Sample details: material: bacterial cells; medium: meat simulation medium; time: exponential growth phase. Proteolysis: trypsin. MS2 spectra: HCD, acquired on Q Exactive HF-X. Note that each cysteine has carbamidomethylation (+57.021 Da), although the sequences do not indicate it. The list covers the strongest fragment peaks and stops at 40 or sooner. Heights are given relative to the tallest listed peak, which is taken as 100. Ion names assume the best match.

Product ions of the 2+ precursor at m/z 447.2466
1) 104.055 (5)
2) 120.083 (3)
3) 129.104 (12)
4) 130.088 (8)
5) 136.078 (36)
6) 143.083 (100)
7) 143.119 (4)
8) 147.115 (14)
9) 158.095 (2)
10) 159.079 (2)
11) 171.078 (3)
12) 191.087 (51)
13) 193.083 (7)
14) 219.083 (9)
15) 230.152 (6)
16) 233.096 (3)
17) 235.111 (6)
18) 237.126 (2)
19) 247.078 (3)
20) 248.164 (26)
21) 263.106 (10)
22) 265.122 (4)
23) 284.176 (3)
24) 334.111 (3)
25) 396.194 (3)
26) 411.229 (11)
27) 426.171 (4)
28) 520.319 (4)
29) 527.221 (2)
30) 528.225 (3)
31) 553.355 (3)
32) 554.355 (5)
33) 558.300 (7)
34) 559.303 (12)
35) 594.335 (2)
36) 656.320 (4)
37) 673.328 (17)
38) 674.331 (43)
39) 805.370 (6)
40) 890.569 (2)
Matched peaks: 147.115 is y1 +K; 248.164 is y2 +T; 594.335 is y5 +AFQ; 130.088 is y1-NH3; 230.152 is y2-H2O; 159.079 is a2; 120.083 is F immonium
Hits:
- DALAFQTK | 0.90
Intensity explained: 14% | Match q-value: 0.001 | Organism: Carnobacterium maltaromaticum | Measured neutral mass: 892.479 Da | Order taken from the database: D1-L3, A4-Q6